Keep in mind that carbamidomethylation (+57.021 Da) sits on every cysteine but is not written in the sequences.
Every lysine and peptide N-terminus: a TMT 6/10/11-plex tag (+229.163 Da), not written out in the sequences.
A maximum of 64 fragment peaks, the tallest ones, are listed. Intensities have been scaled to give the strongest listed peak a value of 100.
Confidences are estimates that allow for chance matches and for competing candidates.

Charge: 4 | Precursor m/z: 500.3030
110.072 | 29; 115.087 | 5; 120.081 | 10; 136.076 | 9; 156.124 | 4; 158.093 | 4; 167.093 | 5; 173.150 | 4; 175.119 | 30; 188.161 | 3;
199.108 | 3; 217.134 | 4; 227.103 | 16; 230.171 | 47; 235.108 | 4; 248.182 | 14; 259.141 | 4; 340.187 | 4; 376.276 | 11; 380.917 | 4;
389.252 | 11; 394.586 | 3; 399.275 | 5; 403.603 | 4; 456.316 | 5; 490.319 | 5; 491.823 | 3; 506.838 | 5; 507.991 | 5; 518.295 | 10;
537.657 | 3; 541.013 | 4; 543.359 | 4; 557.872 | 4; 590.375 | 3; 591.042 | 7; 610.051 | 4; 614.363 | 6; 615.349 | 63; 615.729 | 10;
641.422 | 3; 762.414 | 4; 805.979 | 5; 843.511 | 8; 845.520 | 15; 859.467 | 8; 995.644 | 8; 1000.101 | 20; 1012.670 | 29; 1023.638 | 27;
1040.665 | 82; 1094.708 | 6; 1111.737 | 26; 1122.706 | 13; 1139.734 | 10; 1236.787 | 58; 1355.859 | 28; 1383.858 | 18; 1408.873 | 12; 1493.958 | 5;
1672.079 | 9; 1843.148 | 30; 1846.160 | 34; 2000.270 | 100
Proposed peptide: AKRPEVPFPEITR, firm
Molecular formula: C86[13C]8H154N22[15N]2O23
Matched intensity: 53%
Bond coverage: 8 of 12
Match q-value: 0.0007
Taxon: Homo sapiens
Precursor neutral mass: 1997.183 Da
Order taken from the database: A1-P4, I11-T12
Ions assigned: F immonium (120.081), y1-NH3 (158.093), y1 (175.119), intact tag (230.171), y2-NH3 (259.141), int(PEI) (340.187), y3 (389.252), b3-NH3++ (399.275), b4++ (456.316), y4 (518.295), y5 (615.349), y6 (762.414), y7 (859.467), a5 (1012.670), b5-NH3 (1023.638), b5 (1040.665), a6 (1111.737), b6-NH3 (1122.706), b6 (1139.734), b7 (1236.787), a8 (1355.859), b8 (1383.858)

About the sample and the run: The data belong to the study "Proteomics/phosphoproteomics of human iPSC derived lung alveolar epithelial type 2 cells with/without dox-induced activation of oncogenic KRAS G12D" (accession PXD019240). Origin (species): Homo sapiens. Sample details: strain: iPSC line with NKX2-1 GFP and SFTPC tdTomato reporters; material: iPSC-derived alveolar epithelial type 2 cells; genotype: doxycycline-inducible KRAS G12D in AAVS1; extract: whole proteome; tmt mix: doxycycline vs vehicle. Cleaved with trypsin. Source instrument: Q Exactive HF-X. Charge deconvolution was applied to those fragments whose charge was readable.